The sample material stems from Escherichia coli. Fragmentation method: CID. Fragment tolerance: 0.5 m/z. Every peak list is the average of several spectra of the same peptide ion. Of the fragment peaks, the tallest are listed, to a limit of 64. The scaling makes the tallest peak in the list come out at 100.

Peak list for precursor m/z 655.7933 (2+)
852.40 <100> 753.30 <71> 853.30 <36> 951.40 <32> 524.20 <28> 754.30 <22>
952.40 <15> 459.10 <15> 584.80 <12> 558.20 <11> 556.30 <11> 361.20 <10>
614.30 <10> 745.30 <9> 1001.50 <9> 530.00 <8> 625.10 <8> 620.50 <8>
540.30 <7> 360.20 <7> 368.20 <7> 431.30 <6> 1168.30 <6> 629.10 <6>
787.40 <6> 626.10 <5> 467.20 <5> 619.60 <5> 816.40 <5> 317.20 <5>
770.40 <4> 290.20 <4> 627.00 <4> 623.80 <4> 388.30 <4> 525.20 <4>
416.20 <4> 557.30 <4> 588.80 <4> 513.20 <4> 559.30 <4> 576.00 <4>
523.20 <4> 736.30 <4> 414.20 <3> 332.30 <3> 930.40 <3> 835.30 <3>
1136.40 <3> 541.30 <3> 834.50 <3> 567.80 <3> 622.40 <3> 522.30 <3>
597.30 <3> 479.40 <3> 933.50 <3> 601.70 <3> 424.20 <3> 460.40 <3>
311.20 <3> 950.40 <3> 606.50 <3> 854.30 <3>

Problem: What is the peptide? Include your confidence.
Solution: AAGC(cam)VVNDYADR [99%]

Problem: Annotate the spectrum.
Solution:
- y2, 290.20
- y3, 361.20
- y4, 524.20
- y6, 753.30
- y7, 852.40
- y8, 951.40
- y9^2+, 556.30
- y10^2+, 584.80
- b4, 360.20
- b5, 459.10
- b6, 558.20
- b8, 787.40
- b9, 950.40
- b11, 1136.40
- y6-NH3, 736.30
- y7-NH3, 835.30
- b6-H2O, 540.30
- y4 iso1, 525.20
- b6-H2O iso1, 541.30
- b6 iso1, 559.30
- y6 iso1, 754.30
- y7 iso1, 853.30
- y8 iso1, 952.40

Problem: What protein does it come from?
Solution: 4-hydroxybenzoate octaprenyltransferase (ubiA, P0AGK1), residues 61 to 72.

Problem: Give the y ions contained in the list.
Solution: y2, y3, y4, y6, y7, y8, y9 and y10.

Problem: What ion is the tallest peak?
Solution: You are looking at y7 at m/z 852.40, which corresponds to the last 7 residues (VNDYADR), charge 1+.